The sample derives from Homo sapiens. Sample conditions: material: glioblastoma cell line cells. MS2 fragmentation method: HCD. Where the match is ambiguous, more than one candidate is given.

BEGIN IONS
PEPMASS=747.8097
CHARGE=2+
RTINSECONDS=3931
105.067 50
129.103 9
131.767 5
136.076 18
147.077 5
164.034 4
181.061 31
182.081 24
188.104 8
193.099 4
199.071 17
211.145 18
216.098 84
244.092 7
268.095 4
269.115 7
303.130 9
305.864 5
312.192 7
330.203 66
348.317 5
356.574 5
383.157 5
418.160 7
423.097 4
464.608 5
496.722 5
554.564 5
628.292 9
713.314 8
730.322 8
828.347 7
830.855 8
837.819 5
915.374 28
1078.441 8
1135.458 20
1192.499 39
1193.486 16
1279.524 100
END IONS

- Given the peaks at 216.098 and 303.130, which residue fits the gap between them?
  Gap of 87.032 observed, consistent with residue mass 87.032 for serine (S).

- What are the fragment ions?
  - y1 +Y, 182.081
- y2 +S, 269.115
- y4 +GG, 383.157
- y7 +RSS, 713.314
- y8 +D, 828.347
- y9 +S, 915.374
- y10 +Y, 1078.441
- y11 +G, 1135.458
- y12 +G, 1192.499
- y13 +S, 1279.524
- b2 +SQ, 216.098
- b3 +S, 303.130
- b2-NH3, 199.071
- a2, 188.104
- Y immonium, 136.076

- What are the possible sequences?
  * SQSGGYSDRSSGGSY, almost certain

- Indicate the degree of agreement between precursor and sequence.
  Compared with the calculated m/z (747.8082), the error amounts to +2.0 ppm.

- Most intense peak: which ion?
  Peak m/z 1279.524 -> y13: the last 13 residues (SGGYSDRSSGGSY), charge 1+.

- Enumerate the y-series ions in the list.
  y1, y2, y4, y7, y8, y9, y10, y11, y12 and y13.